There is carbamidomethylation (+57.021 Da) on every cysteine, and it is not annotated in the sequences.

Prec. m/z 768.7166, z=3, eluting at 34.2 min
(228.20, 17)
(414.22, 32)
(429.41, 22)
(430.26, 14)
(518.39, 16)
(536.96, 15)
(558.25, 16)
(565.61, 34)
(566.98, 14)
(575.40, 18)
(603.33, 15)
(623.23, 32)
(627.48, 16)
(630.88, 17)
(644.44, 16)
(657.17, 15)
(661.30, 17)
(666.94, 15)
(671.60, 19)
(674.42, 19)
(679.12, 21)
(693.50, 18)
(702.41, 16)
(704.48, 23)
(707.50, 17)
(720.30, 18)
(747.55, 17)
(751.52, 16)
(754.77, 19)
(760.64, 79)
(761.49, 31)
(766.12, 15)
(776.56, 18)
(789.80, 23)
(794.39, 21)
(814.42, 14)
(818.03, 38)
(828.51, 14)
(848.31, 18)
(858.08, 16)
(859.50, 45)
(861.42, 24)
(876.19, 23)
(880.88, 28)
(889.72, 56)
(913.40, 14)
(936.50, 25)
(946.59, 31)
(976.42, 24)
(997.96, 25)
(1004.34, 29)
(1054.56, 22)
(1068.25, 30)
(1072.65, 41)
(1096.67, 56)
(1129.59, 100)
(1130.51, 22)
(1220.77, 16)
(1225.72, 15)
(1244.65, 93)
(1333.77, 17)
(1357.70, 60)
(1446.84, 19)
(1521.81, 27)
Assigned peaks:
228.20  b3
414.22  b5
536.96  y9 2+
565.61  y10 2+
623.23  y11 2+
674.42  y5
760.64  y13 2+
861.42  y15 2+
889.72  y16 2+
1054.56  y9-H2O
1072.65  y9
1129.59  y10
1130.51  y10 isotope
1244.65  y11
1357.70  y12
Suggested sequence: LGGADLGSLYLDGPGEDEEKLR
Confidence in the match: very strong, 99%
Elemental formula: C99H158N26O37
Theoretical neutral mass: 2303.1281 Da
Share of listed intensity explained: 39%
Bonds covered: 10 of 21
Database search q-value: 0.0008
Neutral mass: 2303.128 Da
Order not shown by the fragments: L1-G3, A4-D5, S8-L9, P14-D17, E18-R22

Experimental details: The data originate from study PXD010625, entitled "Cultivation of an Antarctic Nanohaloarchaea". The sample: run type: fraction series; organism: Candidatus Nanohaloarchaeum antarcticus with Halorubrum lacusprofundi (enrichment co-culture); material: cells (whole cell protein extract); extract: SDS-PAGE gel slice, in-gel trypsin digest; fraction: gel slice 95-175 kDa. Enzyme: trypsin. The data come from Orbitrap Fusion Lumos. Fragments were measured at unit resolution, so match them within 0.5 m/z.